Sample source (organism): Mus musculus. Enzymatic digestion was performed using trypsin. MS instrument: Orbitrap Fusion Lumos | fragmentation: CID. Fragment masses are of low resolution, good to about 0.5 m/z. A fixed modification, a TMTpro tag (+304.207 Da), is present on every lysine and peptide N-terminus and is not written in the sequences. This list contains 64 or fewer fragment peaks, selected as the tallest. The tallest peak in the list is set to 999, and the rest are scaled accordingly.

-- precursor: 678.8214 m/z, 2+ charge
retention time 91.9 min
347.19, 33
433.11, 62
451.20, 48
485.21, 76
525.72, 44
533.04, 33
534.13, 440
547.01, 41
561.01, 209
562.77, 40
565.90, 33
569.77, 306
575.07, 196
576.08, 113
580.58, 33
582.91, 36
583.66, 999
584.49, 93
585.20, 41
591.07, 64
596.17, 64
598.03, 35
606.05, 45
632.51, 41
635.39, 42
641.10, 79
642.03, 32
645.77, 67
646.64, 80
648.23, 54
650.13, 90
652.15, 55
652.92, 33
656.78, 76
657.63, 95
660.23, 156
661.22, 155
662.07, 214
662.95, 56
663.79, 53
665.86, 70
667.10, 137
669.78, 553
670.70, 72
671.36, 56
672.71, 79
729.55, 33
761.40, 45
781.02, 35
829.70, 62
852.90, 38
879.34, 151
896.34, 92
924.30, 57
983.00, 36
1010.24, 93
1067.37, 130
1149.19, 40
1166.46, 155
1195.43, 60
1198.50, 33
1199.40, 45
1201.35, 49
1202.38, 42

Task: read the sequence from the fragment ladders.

Converting the precursor at m/z 678.8214 (2+) to neutral mass gives 1355.628 Da.

Stepping through the b ions from the N-terminus, beginning from a proton (1.007):
b1 433.11: +432.10 = Q with the terminal +304.21
b2 596.17: +163.06 = Y
b3 667.10: +70.93 = A
b5 896.34: +229.24 = a mass that would fit D + N, or Q + T
b6 1010.24: +113.90 = N
b7 1067.37: +57.13 = G
b8 1166.46: +99.09 = V
What remains between the final b ion and the whole peptide (MH+, less water)? 172.16 = a mass that would fit A + T, or D + G

Together the steps give QYA<gap 229.24>NGV<gap 172.16>, with each open stretch written as its mass.

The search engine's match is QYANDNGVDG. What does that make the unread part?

The gap of 229.24 is ND, calculated 229.070.
The gap of 172.16 is DG, calculated 172.048.
Peptide mass: 1355.628 Da (calculated).

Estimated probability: 99%
Peak assignments:
433.11: b1
576.08: y6
596.17: b2
650.13: b3-NH3
667.10: b3
669.78: parent-H2O(2+)
879.34: b5-NH3
896.34: b5
924.30: y9
1010.24: b6
1067.37: b7
1166.46: b8